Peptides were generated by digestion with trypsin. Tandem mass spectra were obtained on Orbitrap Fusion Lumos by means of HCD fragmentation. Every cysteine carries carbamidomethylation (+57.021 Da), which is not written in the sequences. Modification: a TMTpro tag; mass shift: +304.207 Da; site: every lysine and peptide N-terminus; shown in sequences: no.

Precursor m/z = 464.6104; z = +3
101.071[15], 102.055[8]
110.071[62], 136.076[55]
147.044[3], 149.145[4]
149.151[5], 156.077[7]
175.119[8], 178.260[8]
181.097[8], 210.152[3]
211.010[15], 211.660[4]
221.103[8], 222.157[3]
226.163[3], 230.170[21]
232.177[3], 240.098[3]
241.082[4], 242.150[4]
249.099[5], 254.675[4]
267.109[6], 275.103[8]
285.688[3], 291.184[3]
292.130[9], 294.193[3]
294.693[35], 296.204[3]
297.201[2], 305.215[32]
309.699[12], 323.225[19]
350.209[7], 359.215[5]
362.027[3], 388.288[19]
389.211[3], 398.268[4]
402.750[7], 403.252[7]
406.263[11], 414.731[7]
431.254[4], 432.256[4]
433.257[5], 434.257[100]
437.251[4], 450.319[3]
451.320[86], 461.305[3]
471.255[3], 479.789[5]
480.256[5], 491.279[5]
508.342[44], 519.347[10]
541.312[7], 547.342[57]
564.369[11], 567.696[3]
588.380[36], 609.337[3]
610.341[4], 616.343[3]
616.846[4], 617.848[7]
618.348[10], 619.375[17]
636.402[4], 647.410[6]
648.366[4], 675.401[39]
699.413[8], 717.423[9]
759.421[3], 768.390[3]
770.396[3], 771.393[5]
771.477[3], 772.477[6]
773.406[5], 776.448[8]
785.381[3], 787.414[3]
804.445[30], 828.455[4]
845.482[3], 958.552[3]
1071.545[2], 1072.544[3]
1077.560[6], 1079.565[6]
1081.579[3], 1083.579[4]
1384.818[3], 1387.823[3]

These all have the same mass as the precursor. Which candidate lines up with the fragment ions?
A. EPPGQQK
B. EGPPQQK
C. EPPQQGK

C = EPPQQGK. Per candidate, the matched b and y ions number 6 for A, 7 for B and 9 for C.

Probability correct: 90%
Peak labels: 451.320 is y1 +K, 226.163 is y1 2+, 508.342 is y2 +G, 254.675 is y2 2+, 636.402 is y3 +Q, 431.254 is y5 2+ +PQ, 958.552 is y6 +P, 479.789 is y6 2+, 434.257 is b1 +E, 619.375 is y3-NH3, 406.263 is a1, 101.071 is immonium Q, 102.055 is immonium E, 305.215 is tag ion